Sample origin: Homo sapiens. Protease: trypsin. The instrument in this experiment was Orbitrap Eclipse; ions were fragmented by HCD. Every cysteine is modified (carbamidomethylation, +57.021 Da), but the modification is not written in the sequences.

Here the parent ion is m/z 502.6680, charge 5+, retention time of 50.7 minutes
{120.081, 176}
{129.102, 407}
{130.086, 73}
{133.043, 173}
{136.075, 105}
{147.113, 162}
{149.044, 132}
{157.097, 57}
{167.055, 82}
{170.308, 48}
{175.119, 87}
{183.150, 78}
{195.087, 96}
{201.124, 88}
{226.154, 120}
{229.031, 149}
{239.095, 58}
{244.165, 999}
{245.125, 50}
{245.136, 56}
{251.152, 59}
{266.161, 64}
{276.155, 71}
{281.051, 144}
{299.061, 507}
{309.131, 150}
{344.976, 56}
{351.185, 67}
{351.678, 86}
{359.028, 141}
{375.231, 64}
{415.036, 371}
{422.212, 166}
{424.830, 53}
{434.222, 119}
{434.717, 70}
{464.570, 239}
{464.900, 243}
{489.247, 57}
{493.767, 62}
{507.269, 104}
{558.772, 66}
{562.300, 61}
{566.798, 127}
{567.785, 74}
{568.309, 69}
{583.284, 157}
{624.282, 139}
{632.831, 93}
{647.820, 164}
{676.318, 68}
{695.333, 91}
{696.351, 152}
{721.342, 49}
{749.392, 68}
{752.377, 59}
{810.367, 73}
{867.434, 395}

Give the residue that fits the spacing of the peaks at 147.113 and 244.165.
Delta = 97.052; match: proline (P) (residue mass 97.053).

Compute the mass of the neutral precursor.
Mass (neutral) 2508.304 Da, computed as (m/z − 1.00728) × 5.

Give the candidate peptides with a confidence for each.
HGNLCLDKINVLHKPPYEHPK
Match confidence: 99%

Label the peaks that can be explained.
147.113: y1; 244.165: y2; 867.434: y7; 434.222: y7²⁺; 566.798: y9²⁺; 195.087: b2; 309.131: b3; 422.212: b4; 695.333: b6; 810.367: b7; 351.185: b9³⁺; 583.284: b10²⁺; 632.831: b11²⁺; 129.102: y1-H2O; 130.086: y1-NH3; 226.154: y2-H2O; 752.377: y6-H2O; 749.392: b13-NH3²⁺; 133.043: imm C(cam); 136.075: imm Y

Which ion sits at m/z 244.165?
Assignment for m/z 244.165: y2, i.e. the last 2 residues (PK), charge 1+.

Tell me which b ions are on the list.
b2, b3, b4, b6, b7, b9, b10 and b11.

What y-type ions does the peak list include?
y1, y2, y7 and y9.